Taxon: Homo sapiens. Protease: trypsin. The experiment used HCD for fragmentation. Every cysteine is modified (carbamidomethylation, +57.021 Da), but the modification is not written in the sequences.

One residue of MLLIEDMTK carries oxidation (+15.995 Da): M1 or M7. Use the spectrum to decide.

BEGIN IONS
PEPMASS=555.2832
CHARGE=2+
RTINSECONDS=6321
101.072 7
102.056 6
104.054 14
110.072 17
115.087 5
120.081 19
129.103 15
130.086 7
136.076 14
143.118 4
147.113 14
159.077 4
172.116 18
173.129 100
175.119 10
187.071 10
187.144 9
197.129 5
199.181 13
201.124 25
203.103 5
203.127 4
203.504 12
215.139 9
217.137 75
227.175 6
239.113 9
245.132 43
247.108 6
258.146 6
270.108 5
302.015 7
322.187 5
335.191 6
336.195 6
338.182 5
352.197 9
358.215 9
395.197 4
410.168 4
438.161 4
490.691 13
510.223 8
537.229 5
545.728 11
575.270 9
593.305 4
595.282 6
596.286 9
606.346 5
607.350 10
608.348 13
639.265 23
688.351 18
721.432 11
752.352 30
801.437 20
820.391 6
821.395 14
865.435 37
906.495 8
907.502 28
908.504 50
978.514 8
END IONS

The location is M7: MLLIEDM(ox)TK. M7, not M1, is consistent with b2 at 245.132, y6 at 752.352 and y7 at 865.435.

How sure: 0.99
Explained peaks: Imm-E (102.056), Imm-M (104.054), y1-H2O (129.103), y1-NH3 (130.086), y1 (147.113), a2 (217.137), b2 (245.132), b3 (358.215), y3 (395.197), y4 (510.223), y5-CH4SO (575.270), y5 (639.265), y6-CH4SO (688.351), y6 (752.352), y7-CH4SO (801.437), y7 (865.435), y8 (978.514)